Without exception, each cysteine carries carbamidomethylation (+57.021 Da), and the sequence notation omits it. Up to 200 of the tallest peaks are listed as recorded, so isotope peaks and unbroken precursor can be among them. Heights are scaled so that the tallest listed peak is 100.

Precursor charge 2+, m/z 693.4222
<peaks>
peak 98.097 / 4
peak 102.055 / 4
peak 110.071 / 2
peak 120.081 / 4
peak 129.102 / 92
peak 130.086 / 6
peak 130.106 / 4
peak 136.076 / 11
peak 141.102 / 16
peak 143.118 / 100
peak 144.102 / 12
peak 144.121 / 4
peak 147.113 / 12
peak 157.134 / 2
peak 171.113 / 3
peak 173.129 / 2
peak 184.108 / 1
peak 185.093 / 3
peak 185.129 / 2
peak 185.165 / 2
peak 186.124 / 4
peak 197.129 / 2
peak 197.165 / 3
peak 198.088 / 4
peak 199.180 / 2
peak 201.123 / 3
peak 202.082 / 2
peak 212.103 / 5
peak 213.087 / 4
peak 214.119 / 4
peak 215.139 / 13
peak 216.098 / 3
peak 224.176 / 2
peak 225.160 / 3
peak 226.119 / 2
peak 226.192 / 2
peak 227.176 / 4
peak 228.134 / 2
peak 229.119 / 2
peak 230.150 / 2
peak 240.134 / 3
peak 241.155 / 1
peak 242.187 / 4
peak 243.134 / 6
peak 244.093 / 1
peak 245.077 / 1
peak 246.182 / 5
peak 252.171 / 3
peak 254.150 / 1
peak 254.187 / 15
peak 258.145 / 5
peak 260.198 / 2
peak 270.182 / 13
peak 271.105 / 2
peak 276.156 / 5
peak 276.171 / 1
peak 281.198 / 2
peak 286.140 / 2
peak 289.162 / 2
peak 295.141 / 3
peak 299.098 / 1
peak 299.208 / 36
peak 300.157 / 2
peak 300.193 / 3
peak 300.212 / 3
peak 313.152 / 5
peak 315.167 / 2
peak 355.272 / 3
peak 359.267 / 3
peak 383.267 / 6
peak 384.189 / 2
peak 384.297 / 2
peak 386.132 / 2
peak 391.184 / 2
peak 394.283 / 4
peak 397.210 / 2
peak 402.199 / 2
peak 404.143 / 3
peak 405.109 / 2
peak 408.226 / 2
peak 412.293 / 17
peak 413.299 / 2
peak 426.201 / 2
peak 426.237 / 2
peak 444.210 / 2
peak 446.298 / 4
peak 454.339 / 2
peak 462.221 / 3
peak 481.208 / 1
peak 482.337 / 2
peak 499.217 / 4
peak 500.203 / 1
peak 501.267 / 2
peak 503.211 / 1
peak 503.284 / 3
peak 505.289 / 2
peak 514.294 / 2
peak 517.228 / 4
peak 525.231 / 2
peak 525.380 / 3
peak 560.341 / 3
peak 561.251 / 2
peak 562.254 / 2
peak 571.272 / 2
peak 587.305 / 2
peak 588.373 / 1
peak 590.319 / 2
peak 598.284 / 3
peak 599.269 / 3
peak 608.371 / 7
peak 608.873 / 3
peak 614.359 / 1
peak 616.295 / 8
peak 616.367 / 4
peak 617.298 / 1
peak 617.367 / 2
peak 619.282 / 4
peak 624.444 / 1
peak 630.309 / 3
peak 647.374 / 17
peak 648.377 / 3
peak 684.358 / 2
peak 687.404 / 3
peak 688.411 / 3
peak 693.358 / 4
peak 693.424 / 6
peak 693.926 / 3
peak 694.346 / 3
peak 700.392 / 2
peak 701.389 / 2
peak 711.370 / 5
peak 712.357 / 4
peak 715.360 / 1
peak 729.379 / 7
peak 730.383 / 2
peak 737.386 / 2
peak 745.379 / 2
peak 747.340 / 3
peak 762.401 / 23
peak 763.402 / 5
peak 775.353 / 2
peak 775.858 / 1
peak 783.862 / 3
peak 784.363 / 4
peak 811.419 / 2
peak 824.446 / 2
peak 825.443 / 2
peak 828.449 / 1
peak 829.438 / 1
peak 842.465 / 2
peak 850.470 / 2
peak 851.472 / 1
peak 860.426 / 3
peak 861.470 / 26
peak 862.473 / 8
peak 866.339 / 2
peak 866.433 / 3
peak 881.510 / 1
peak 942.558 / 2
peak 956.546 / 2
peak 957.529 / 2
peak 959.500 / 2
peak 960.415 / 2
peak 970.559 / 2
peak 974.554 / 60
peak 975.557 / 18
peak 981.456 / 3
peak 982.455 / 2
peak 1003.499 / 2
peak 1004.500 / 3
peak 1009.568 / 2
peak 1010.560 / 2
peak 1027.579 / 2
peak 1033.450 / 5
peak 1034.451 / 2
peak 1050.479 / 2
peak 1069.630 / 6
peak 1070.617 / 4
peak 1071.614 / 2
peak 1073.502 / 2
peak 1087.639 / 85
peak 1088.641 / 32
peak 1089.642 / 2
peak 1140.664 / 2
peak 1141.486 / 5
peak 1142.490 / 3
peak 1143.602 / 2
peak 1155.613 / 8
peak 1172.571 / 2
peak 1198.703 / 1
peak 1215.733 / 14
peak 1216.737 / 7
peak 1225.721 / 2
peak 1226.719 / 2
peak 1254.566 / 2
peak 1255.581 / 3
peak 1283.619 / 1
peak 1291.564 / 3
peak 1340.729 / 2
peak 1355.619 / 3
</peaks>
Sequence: unidentified
Observed mass: 1384.830 Da

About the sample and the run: The analysed material came from Borreliella burgdorferi. Sample details: run type: fraction series; strain: B31-5A4; extract: total proteome, high pH reversed-phase fractionation; fraction: fraction 11.